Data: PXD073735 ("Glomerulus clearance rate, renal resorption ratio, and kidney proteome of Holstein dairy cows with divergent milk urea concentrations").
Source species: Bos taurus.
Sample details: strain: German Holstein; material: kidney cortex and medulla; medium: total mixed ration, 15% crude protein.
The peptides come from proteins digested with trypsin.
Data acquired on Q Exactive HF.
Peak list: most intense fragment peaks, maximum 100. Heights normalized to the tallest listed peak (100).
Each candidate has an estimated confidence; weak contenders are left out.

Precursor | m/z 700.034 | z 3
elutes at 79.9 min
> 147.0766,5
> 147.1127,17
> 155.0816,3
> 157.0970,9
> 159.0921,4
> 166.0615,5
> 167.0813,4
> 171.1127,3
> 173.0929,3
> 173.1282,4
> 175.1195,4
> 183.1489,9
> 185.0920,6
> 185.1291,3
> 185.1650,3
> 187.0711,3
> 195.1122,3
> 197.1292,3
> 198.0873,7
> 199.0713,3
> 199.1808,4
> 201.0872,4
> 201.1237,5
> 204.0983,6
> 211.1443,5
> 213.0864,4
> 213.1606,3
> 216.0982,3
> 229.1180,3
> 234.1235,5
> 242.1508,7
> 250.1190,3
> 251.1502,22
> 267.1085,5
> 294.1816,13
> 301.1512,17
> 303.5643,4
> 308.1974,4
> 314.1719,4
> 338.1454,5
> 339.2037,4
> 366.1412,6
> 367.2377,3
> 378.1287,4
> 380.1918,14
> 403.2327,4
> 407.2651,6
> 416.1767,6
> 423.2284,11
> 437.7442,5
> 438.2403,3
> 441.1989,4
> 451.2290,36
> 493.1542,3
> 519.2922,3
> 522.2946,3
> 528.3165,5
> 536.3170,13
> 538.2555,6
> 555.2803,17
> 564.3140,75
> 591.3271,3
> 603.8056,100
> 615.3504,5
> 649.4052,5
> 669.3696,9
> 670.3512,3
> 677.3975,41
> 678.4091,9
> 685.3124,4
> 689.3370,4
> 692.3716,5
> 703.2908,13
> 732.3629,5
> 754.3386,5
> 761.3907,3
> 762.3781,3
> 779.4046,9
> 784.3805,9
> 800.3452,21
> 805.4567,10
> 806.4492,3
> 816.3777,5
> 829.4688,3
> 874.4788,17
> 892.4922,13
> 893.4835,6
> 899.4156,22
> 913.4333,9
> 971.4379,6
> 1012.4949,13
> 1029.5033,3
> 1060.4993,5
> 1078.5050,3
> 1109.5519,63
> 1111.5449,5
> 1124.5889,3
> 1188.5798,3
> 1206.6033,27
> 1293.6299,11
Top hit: IHEAIIQSPPIDDFDIFK
Reliability: 0.99
Other possibilities: none found
Elemental formula: C98H148N22O29; Matched intensity: 72%; Bond coverage: 15 of 17; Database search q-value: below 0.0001; Source protein: Damage-control phosphatase ARMT1 (ARMT1, A3KMX8); Species: Bos taurus; Precursor neutral mass: 2097.080 Da
Ions assigned: y(10) 2+ 603.81 | b(5) 564.31 | y(9) 1109.55 | b(6) 677.40 | b(4) 451.23 | y(10) 1206.60 | y(7) 899.42 | b(2) 251.15 | y(9) 2+ 555.28 | b(8)-H2O 874.48 | y(1) 147.11 | b(3) 380.19 | y(8) 1012.49 | a(5) 536.32 | b(8) 892.49 | internal PIDDFD 703.29 | y(2) 294.18 | y(11) 1293.63 | b(7) 805.46 | y(6) 784.38 | internal SP-CO 157.10 | internal PI-CO 183.15 | internal QS-H2O 198.09 | internal IQ 242.15 | y(3) 407.27 | internal SP 185.09 | b(8)-H2O 2+ 437.74 | internal ID-CO 201.12 | internal HEA 338.15 | internal PI 211.14 | internal HE 267.11 | a(6) 649.41 | b(6) 2+ 339.20 | internal PPI 308.20 | internal EAI 314.17 | internal EA 201.09 | internal SP-H2O 167.08 | b(7) 2+ 403.23 | internal PIDD 441.20 | internal DDF 378.13 | b(8)-NH3 2+ 438.24 | internal DDFD 493.15 | internal QS 216.10 | y(4) 522.29 | internal ID 229.12 | internal EA-CO 173.09 | internal PP 195.11 | internal AI 185.13